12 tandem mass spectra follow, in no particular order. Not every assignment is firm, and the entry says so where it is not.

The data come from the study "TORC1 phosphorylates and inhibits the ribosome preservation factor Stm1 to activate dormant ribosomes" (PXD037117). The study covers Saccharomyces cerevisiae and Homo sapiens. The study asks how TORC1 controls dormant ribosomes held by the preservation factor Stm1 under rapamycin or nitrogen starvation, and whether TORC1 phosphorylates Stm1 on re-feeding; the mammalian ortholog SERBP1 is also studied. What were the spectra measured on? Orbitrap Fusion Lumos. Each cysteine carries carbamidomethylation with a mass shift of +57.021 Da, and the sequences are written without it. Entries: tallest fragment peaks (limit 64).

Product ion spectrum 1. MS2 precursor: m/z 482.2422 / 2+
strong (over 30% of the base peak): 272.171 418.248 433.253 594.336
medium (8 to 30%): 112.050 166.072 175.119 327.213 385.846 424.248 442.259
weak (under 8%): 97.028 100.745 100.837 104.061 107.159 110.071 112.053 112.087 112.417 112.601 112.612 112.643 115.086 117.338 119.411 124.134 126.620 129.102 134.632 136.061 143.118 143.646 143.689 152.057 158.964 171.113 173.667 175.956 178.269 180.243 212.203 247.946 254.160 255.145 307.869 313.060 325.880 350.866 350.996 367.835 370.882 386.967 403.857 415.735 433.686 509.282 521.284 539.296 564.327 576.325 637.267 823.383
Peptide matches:
1. GLRPST[+79.9663]PR - 95%
Mods: phosphorylation on T6
Intensity explained: 54%
Fragment ions:
112.087 → imm. R-NH3
143.118 → a2
171.113 → b2
175.119 → y1
254.160 → y2-H2O
255.145 → y2-NH3
272.171 → y2
327.213 → b3
433.253 → precursor-H3PO4²⁺
539.296 → y5-H3PO4
594.336 → b6-H3PO4
637.267 → y5

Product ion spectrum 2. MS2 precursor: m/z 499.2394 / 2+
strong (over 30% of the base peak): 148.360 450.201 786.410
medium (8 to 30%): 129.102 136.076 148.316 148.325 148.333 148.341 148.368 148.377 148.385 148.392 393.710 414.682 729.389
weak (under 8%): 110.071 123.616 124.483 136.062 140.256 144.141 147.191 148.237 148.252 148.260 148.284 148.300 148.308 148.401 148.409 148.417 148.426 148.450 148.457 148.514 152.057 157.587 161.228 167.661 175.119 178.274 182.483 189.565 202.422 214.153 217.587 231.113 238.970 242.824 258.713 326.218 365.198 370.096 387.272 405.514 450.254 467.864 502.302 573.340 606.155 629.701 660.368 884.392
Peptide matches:
1. IGS[+79.9663]SADVIR - 90%
2. IGSS[+79.9663]ADVIR - 5%
Mods: phosphorylation on S3
Intensity explained: 20%
Fragment ions (first sequence):
175.119 → y1
365.198 → y7-H3PO4²⁺
387.272 → y3
393.710 → y8-H3PO4²⁺
450.254 → precursor-H3PO4²⁺
502.302 → y4
573.340 → y5
660.368 → y6
729.389 → y7-H3PO4
786.410 → y8-H3PO4
884.392 → y8

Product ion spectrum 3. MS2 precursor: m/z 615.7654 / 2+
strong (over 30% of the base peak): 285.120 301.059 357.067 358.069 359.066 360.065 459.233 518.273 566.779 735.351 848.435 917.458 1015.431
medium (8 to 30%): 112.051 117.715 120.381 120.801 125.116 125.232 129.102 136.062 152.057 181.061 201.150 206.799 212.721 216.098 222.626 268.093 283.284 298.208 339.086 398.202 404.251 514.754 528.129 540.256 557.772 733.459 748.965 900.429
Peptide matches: unknown

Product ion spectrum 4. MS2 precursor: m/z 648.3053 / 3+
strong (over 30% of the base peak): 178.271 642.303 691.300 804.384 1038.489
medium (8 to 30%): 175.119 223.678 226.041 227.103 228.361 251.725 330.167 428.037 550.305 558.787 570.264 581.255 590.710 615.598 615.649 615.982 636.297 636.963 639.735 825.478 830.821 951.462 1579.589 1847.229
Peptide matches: no peptide assigned

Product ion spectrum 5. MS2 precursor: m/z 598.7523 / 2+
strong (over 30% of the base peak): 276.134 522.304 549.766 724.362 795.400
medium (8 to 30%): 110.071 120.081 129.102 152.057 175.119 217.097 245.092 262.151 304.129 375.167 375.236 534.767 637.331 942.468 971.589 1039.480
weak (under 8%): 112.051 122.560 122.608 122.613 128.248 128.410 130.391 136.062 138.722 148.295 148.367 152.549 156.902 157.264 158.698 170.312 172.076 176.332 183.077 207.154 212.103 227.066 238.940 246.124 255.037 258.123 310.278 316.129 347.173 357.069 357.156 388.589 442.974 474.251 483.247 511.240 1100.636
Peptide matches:
1. SS[+79.9663]FASDFLSR - 50%
2. S[+79.9663]SFASDFLSR - 45%
Fragment ions (first sequence):
120.081 → imm. F
175.119 → y1
255.037 → b2
262.151 → y2
304.129 → b3-H3PO4
375.167 → b4-H3PO4
375.236 → y3
522.304 → y4
549.766 → precursor-H3PO4²⁺
637.331 → y5
724.362 → y6
795.400 → y7
942.468 → y8

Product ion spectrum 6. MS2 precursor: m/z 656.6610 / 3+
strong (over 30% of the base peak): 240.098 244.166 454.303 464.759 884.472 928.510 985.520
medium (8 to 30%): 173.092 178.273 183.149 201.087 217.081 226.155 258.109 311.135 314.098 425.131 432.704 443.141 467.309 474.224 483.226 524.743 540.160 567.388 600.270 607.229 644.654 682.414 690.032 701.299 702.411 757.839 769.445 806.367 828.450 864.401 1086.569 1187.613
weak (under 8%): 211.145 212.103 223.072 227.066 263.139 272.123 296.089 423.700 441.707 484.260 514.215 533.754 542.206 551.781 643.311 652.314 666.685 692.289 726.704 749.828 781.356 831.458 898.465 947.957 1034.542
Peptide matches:
1. KRS[+79.9663]ISETTTDSDIPIPK - 85%
2. KRSIS[+79.9663]ETTTDSDIPIPK - 15%
Mods: phosphorylation on S3
Intensity explained: 53%
Fragment ions (first sequence):
183.149 → internal IP-CO
211.145 → internal IP
217.081 → internal SE
226.155 → y2-H2O
244.166 → y2
432.704 → b7-H2O²⁺
441.707 → b7²⁺
454.303 → y4
467.309 → b4-H3PO4
483.226 → b8-H2O²⁺
484.260 → y9-H2O²⁺
533.754 → b9-H2O²⁺
567.388 → y5
600.270 → b10²⁺
652.314 → b5
682.414 → y6
692.289 → b12-H2O²⁺
701.299 → b12²⁺
757.839 → b13²⁺
769.445 → y7
781.356 → b6
806.367 → b14²⁺
864.401 → b7-H2O
884.472 → y8
985.520 → y9
1086.569 → y10
1187.613 → y11

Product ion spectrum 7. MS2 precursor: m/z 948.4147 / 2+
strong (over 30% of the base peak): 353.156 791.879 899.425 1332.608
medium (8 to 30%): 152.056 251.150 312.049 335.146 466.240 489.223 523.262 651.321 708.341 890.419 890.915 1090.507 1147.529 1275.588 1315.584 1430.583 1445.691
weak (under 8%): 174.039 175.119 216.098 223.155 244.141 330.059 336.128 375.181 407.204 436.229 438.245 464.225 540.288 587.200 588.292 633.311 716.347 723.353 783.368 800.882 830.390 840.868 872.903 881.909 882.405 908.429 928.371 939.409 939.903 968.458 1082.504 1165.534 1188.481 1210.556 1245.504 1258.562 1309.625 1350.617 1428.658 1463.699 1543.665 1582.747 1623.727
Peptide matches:
1. SQHIGQGPYNQVNMS[+79.9663]R - 99%
Mods: phosphorylation on S15
Intensity explained: 81%
Fragment ions:
175.119 → y1
216.098 → b2
223.155 → internal HI-CO
244.141 → y2-H3PO4
251.150 → internal HI
335.146 → b3-H2O
336.128 → b3-NH3
353.156 → b3
375.181 → y3-H3PO4
436.229 → internal QHIG
438.245 → a4
466.240 → b4
489.223 → y4-H3PO4
523.262 → b5
587.200 → y4
588.292 → y5-H3PO4
633.311 → b6-H2O
651.321 → b6
708.341 → b7
716.347 → y6-H3PO4
723.353 → y13-H3PO4²⁺
791.879 → y14-H3PO4²⁺
830.390 → y7-H3PO4
840.868 → y14²⁺
899.425 → precursor-H3PO4²⁺
928.371 → y7
939.409 → precursor-H2O²⁺
939.903 → precursor-NH3²⁺
968.458 → b9
1082.504 → b10
1090.507 → y9-H3PO4
1147.529 → y10-H3PO4
1188.481 → y9
1210.556 → b11
1245.504 → y10
1275.588 → y11-H3PO4
1309.625 → b12
1332.608 → y12-H3PO4
1430.583 → y12
1445.691 → y13-H3PO4
1543.665 → y13
1582.747 → y14-H3PO4
1623.727 → b15-H3PO4

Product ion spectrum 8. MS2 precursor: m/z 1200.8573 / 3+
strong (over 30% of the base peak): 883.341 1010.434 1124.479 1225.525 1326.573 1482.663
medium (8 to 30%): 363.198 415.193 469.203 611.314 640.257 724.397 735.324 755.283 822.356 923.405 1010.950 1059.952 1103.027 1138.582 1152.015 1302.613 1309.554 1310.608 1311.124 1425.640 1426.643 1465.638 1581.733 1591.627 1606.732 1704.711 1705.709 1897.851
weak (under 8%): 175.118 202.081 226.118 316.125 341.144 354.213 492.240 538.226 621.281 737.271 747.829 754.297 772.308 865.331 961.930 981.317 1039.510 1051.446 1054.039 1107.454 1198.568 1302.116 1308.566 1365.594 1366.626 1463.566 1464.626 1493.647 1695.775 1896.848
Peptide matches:
1. [+42.0106]-SSES[+79.9663]PQDQPQKEQISNNVGVTTNSTSNEETSR - 80%
2. [+42.0106]-S[+79.9663]SESPQDQPQKEQISNNVGVTTNSTSNEETSR - 10%
3. [+42.0106]-SS[+79.9663]ESPQDQPQKEQISNNVGVTTNSTSNEETSR - 5%
Fragment ions (first sequence):
175.118 → y1
202.081 → internal SN
226.118 → internal PQ
316.125 → internal SNN
341.144 → internal PQD
354.213 → internal PQK
363.198 → y3
415.193 → internal SNNV
469.203 → internal PQDQ
492.240 → y4
611.314 → internal PQKEQ
621.281 → y5
640.257 → b6-H3PO4
724.397 → internal PQKEQI
735.324 → y6
755.283 → b7-H3PO4
822.356 → y7
883.341 → b8-H3PO4
923.405 → y8
981.317 → b8
1010.434 → y9
1051.446 → b18-NH3²⁺
1059.952 → b18²⁺
1107.454 → y10-NH3
1124.479 → y10
1225.525 → y11
1302.116 → y24-NH3²⁺
1302.613 → y24-NH3²⁺+i
1308.566 → y12-H2O
1309.554 → y12-NH3
1326.573 → y12
1365.594 → b12-H3PO4
1425.640 → y13
1426.643 → y13+i
1463.566 → b12
1465.638 → y14-NH3
1482.663 → y14
1493.647 → b13-H3PO4
1581.733 → y15
1591.627 → b13
1606.732 → b14-H3PO4
1695.775 → y16
1704.711 → b14
1705.709 → b14+i
1896.848 → y18
1897.851 → y18+i

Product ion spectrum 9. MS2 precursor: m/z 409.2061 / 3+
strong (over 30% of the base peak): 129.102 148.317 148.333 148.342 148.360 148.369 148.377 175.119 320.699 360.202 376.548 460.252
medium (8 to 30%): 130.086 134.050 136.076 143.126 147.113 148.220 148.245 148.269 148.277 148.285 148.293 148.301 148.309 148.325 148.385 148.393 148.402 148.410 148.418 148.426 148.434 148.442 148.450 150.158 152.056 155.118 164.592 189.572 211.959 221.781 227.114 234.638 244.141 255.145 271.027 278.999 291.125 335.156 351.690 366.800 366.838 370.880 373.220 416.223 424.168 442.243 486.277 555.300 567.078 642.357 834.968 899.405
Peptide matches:
1. SRKNS[+79.9663]LSTPR - 95%
2. SRKNSLS[+79.9663]TPR - 5%
Mods: phosphorylation on S5
Intensity explained: 23%
Fragment ions (first sequence):
175.119 → y1
227.114 → b2-NH3
234.638 → b4-H2O²⁺
244.141 → b2
255.145 → y2-NH3
373.220 → y3
376.548 → precursor-H3PO4³⁺
442.243 → y4-H2O
460.252 → y4
486.277 → b4
555.300 → b5-H3PO4
642.357 → y6-H3PO4

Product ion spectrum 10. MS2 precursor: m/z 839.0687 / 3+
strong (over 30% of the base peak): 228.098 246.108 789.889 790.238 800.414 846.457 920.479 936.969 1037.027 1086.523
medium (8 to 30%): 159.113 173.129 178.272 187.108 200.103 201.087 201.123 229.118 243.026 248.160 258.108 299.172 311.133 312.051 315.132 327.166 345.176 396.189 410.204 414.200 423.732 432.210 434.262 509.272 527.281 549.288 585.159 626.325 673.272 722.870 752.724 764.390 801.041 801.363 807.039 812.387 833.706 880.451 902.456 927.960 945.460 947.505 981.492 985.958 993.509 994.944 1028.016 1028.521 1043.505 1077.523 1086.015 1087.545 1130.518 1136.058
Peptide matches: no peptide assigned

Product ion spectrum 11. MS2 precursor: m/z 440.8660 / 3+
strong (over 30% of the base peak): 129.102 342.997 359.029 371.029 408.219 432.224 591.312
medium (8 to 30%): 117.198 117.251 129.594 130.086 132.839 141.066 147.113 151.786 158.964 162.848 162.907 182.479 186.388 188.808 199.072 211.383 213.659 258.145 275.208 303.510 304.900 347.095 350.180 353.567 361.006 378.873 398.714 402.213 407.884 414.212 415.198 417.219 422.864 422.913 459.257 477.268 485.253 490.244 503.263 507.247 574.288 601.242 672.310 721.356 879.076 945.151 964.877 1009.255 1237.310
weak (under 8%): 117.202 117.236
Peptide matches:
1. KS[+79.9663]SFAENSDKK - 50%
2. KSS[+79.9663]FAENSDKK - 50%
Fragment ions (first sequence):
129.102 → y1-H2O
129.594 → y2-NH3²⁺
130.086 → y1-NH3
147.113 → y1
275.208 → y2
432.224 → b4-H3PO4
459.257 → y4-H2O
477.268 → y4
503.263 → b5-H3PO4
574.288 → y5-NH3
591.312 → y5
601.242 → b5

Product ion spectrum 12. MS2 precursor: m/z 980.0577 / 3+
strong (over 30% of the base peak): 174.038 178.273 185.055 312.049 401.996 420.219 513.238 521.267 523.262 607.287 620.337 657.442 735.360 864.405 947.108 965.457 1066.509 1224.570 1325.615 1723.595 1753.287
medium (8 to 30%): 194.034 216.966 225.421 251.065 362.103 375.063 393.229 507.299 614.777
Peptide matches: no confident match